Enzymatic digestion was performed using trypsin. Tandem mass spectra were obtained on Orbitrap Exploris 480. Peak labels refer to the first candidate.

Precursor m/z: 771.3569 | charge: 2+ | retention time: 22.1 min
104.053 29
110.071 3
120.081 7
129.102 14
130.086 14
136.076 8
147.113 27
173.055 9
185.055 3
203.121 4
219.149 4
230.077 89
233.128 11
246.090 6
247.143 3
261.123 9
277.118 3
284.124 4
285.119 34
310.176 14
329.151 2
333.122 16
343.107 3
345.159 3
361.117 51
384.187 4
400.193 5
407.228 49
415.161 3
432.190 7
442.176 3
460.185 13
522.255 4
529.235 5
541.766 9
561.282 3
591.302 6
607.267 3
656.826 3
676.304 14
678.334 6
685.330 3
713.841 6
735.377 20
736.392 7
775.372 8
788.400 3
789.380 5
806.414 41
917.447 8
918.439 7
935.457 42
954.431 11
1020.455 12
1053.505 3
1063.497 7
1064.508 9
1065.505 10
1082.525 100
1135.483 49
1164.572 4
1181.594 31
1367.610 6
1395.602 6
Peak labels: [(1082.525, "y9"), (230.077, "b3"), (361.117, "b4"), (1135.483, "b11"), (407.228, "y3"), (935.457, "y8"), (806.414, "y7"), (1181.594, "y10"), (104.053, "immonium M"), (147.113, "y1"), (735.377, "y6"), (333.122, "a4"), (129.102, "y1-H2O"), (310.176, "y2"), (130.086, "y1-NH3"), (460.185, "b5"), (1020.455, "b10"), (233.128, "internal PY-CO"), (1065.505, "y9-NH3"), (261.123, "internal PY"), (1064.508, "y9-H2O"), (541.766, "y9++"), (173.055, "b2"), (136.076, "immonium Y"), (917.447, "y8-H2O"), (120.081, "immonium F"), (918.439, "y8-NH3"), (432.190, "a5"), (591.302, "y10++"), (713.841, "y13++"), (1367.610, "a13"), (1395.602, "b13"), (246.090, "internal GGM"), (400.193, "internal AGRD"), (219.149, "internal VF-CO"), (522.255, "y4"), (1164.572, "y10-NH3"), (247.143, "internal VF"), (277.118, "internal FE"), (343.107, "b4-H2O"), (685.330, "y12++"), (788.400, "y7-H2O"), (656.826, "y11++"), (442.176, "b5-H2O"), (345.159, "internal GGMV")]
Sequence: DGGMVFEAGRDPYK [confident]
PTMs: none | Explained intensity: 86% | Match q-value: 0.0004 | Cleavage: one end was not made by the enzyme | Residues the ladder does not order: G9-R10